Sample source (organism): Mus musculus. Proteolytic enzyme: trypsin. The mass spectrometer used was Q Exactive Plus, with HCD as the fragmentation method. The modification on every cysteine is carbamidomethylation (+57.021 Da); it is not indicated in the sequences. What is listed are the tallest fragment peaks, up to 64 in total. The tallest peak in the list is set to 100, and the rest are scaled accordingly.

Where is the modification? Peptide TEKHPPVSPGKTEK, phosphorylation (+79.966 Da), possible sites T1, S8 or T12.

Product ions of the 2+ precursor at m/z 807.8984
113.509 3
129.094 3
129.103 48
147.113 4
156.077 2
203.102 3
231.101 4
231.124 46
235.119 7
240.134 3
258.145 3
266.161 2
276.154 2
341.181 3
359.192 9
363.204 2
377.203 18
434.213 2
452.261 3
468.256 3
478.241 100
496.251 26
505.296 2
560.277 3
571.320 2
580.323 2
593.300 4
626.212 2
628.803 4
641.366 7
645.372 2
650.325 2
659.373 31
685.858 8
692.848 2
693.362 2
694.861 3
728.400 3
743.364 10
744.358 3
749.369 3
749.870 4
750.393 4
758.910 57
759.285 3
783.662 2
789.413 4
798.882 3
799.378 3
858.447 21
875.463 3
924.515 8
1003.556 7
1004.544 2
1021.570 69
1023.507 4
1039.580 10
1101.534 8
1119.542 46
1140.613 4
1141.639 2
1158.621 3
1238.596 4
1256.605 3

TEKHPPVS(ph)PGKTEK, with S8 as the site. S8 fits y3 at 377.203, y4 at 505.296 and y6 at 659.373; the alternative, T12, fails to. The evidence from b4 at 496.251, b5 at 593.300 and y10 at 1119.542 fits S8 and not T1.

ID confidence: very strong
Ions assigned: 129.10 [y1-H2O] | 147.11 [y1] | 203.10 [a2] | 231.10 [b2] | 235.12 [int(HP)] | 258.15 [y2-H2O] | 266.16 [int(KH)] | 276.15 [y2] | 341.18 [b3-H2O] | 359.19 [b3] | 377.20 [y3] | 468.26 [a4] | 478.24 [b4-H2O] | 496.25 [b4] | 505.30 [y4] | 560.28 [y10++] | 593.30 [b5] | 628.80 [y11++] | 641.37 [y6-H2O] | 659.37 [y6] | 685.86 [b13-H3PO4++] | 692.85 [y12++] | 728.40 [y7-H3PO4] | 758.91 [precursor-H3PO4++] | 789.41 [b7] | 798.88 [precursor-H2O++] | 799.38 [precursor-NH3++] | 858.45 [b8-H3PO4] | 924.52 [y9-H3PO4] | 1021.57 [y10-H3PO4] | 1101.53 [y10-H2O] | 1119.54 [y10] | 1140.61 [b11-H3PO4] | 1158.62 [y11-H3PO4] | 1238.60 [b11] | 1256.61 [y11]